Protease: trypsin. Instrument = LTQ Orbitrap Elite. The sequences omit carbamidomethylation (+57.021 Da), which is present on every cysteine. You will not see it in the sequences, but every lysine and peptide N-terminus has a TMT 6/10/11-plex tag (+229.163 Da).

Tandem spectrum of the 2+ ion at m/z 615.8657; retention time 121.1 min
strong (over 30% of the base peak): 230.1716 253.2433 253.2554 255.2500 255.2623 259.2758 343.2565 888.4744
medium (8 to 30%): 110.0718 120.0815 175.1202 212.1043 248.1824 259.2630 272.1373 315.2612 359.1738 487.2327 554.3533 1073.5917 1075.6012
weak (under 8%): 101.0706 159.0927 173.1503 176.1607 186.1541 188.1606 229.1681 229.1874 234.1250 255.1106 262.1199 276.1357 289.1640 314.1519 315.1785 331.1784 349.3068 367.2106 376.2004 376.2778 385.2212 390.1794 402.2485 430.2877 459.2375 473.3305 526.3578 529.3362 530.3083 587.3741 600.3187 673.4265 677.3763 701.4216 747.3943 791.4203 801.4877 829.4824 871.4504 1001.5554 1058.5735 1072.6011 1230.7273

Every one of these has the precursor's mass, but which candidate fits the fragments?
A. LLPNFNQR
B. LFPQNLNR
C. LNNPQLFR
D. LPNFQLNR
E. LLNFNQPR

Candidate D, LPNFQLNR. Matched b and y fragment ions: 3 for A, 7 for B, 3 for C, 11 for D and 4 for E.

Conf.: 99%
Peak labels:
- 101.0706: Imm-Q
- 120.0815: Imm-F
- 175.1202: y1
- 230.1716: whole tag
- 272.1373: y2-NH3
- 289.1640: y2
- 315.2612: a1
- 343.2565: b1
- 359.1738: int(PNF)
- 385.2212: y3-NH3
- 390.1794: int(NFQ)
- 402.2485: y3
- 487.2327: int(PNFQ)
- 526.3578: a3
- 530.3083: y4
- 554.3533: b3
- 600.3187: int(PNFQL)
- 673.4265: a4
- 677.3763: y5
- 701.4216: b4
- 791.4203: y6
- 801.4877: a5
- 829.4824: b5
- 871.4504: y7-NH3
- 888.4744: y7
- 1230.7273: prec